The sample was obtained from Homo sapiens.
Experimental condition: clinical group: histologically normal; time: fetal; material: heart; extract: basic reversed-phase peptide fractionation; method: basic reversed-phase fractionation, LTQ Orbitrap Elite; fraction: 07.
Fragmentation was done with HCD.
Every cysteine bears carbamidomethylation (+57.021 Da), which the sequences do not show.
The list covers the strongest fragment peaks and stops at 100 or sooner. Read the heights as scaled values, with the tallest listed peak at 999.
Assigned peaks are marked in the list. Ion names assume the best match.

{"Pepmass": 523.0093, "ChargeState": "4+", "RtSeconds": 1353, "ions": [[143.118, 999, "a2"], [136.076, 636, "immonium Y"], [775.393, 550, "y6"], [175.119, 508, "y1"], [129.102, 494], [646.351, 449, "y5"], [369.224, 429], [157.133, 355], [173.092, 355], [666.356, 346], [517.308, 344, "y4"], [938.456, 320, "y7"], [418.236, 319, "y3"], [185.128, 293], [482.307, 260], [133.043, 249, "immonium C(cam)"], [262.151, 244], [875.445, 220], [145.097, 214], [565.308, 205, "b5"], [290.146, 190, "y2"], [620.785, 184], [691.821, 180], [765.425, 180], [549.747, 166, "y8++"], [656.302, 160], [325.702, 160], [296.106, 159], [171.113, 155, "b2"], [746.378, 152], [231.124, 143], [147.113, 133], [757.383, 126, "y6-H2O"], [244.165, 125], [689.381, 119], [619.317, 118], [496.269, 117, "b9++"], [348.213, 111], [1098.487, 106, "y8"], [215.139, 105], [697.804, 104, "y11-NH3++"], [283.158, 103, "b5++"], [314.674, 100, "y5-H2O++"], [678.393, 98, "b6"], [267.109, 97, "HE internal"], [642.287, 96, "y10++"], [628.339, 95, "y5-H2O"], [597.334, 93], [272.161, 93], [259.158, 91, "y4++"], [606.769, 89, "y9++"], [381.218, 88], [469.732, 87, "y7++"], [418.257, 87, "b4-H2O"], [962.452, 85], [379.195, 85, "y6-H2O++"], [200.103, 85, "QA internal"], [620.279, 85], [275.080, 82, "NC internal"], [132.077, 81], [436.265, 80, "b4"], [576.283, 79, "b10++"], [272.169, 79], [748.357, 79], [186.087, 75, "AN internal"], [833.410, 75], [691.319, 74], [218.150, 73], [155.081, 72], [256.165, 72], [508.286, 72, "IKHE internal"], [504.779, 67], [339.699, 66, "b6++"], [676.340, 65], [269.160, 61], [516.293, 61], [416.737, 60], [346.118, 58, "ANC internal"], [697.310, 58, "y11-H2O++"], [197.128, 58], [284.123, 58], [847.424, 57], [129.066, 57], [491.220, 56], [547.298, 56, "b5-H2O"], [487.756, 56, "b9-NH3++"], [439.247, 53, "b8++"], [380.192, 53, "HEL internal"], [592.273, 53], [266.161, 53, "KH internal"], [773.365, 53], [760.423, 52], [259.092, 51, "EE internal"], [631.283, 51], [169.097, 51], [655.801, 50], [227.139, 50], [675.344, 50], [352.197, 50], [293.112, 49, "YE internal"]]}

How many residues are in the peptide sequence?
Residues: 17.

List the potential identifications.
GIKHELQANCYEEVKDR
Certainty: 99%

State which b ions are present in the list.
b2, b4, b5, b6, b8, b9 and b10.

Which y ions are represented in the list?
y1, y2, y3, y4, y5, y6, y7, y8, y9 and y10.

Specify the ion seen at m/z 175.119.
The ion y1 gives the peak at m/z 175.119; it corresponds to the last residue (R), charge 1+.

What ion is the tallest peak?
mz=143.118; ion=a2; description=the first 2 residues (GI), charge 1+, minus CO